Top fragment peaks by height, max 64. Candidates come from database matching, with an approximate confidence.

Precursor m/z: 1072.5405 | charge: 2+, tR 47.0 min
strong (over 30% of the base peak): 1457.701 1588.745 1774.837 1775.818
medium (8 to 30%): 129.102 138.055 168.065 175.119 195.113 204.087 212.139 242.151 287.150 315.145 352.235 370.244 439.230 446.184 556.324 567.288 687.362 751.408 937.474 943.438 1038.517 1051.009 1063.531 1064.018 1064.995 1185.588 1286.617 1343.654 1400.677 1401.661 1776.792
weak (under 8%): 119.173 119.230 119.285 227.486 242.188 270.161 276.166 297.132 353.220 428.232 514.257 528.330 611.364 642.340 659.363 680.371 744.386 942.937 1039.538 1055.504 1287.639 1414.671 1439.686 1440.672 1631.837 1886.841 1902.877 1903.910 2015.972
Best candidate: KLQWMGGGTFTGEALQYTR (confidence 0.90)
Modified residues: none | Molecular formula: C96H146N26O28S | Matched intensity: 67% | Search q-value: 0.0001 | Source protein: Collagen alpha-1(VI) chain (COL6A1, E1BI98) | Protein positions: 693-711 | Species: Bos taurus | Observed mass: 2143.066 Da | Order not fixed by the main ion series: G8-T9, G12-E13
Peak annotations:
175.119	y(1)
242.151	int. LQ
242.188	b(2)
276.166	y(2)
287.150	int. QW-CO
315.145	int. QW
352.235	b(3)-H2O
353.220	b(3)-NH3
370.244	b(3)
439.230	y(3)
446.184	int. QWM
528.330	a(4)
556.324	b(4)
567.288	y(4)
680.371	y(5)
687.362	b(5)
744.386	b(6)
751.408	y(6)
937.474	y(8)
942.937	y(17)-H2O(2+)
943.438	y(17)-NH3(2+)
1038.517	y(9)
1063.531	precursor-H2O(2+)
1064.018	precursor-NH3(2+)
1185.588	y(10)
1343.654	y(12)
1400.677	y(13)
1439.686	y(14)-H2O
1440.672	y(14)-NH3
1457.701	y(14)
1588.745	y(15)
1774.837	y(16)
1902.877	y(17)
2015.972	y(18)

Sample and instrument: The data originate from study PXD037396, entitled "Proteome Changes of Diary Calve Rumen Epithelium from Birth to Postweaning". Source organism: Bos taurus. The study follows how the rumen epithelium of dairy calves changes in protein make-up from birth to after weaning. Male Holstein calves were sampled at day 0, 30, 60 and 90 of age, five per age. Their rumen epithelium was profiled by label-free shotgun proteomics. Sample conditions: strain: Holstein; material: rumen epithelium. The sample was digested using trypsin. How were the spectra acquired? On Q Exactive HF, using HCD.